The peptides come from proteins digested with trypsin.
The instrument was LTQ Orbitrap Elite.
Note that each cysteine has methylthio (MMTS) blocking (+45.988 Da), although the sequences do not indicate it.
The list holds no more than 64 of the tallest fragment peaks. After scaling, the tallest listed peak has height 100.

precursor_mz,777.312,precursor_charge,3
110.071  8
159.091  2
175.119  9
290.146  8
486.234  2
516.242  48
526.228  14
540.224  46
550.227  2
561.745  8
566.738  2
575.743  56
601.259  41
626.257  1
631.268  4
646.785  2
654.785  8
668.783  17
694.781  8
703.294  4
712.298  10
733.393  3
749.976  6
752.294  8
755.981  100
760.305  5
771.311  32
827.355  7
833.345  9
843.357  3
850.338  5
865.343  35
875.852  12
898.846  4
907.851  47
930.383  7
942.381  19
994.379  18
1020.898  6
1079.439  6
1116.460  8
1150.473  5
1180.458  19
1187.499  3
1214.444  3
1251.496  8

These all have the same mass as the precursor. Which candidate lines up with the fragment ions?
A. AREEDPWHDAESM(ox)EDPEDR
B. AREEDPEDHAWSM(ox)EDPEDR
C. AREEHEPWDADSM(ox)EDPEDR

Candidate B. Matched b and y ions: 14 for A, 25 for B and 15 for C.

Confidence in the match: 99%
Marked peaks: 175.119 (y1); 290.146 (y2); 516.242 (y4); 631.268 (y5); 760.305 (y6); 994.379 (y8); 1180.458 (y9); 1251.496 (y10); 626.257 (y10++); 694.781 (y11++); 752.294 (y12++); 865.343 (y14++); 486.234 (b4); 601.259 (b5); 827.355 (b7); 942.381 (b8); 1079.439 (b9); 540.224 (b9++); 1150.473 (b10); 575.743 (b10++); 668.783 (b11++); 712.298 (b12++); 850.338 (b14++); 907.851 (b15++); 1020.898 (b17++); 930.383 (y8-CH4SO); 1116.460 (y9-CH4SO); 1187.499 (y10-CH4SO); 833.345 (y14-CH4SO++); 566.738 (b10-H2O++); 703.294 (b12-H2O++); 898.846 (b15-H2O++); 755.981 (precursor-CH4SO+++); 771.311 (precursor-H2O+++); 550.227 (int(PEDHA)); 110.071 (imm. H); 159.091 (imm. W)